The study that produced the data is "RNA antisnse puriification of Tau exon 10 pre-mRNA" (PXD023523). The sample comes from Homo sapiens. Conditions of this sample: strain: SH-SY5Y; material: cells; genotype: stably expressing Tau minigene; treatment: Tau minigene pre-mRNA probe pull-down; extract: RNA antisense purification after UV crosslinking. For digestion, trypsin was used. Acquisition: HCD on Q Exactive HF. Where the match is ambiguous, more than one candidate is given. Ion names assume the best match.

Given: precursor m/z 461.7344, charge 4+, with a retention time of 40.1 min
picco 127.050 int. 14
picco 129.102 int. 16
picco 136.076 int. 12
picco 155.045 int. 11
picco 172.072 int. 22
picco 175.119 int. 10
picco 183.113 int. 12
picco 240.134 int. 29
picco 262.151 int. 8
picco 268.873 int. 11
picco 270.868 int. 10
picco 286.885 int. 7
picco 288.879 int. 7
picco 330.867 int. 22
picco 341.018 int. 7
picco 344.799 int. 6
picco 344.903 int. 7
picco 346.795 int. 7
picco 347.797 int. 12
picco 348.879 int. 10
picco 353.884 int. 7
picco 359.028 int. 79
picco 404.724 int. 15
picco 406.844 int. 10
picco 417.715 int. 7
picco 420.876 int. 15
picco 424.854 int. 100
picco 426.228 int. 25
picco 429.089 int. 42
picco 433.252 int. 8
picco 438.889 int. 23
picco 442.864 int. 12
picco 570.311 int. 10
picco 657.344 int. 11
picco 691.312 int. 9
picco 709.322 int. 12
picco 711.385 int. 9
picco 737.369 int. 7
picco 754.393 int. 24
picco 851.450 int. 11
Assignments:
- 175.119: y1
- 262.151: y2
- 433.252: y3
- 570.311: y4
- 657.344: y5
- 754.393: y6
- 851.450: y7
- 426.228: y7++
- 172.072: b2
- 737.369: y6-NH3
- 417.715: y7-NH3++
- 155.045: b2-NH3
Candidate: GNIETNHNLPPSHK(carb)SR
Confidence in the match: 0.90
Other possibilities: -
PTMs: carbamylation on K14
Calculated monoisotopic mass: 1842.9085 Da
Error: -0.0 ppm
Intensity explained: 23%
From protein: Isocitrate dehydrogenase [NAD] subunit gamma, mitochondrial (IDH3G, P51553)
Residues: 116-131
Precursor neutral mass: 1842.908 Da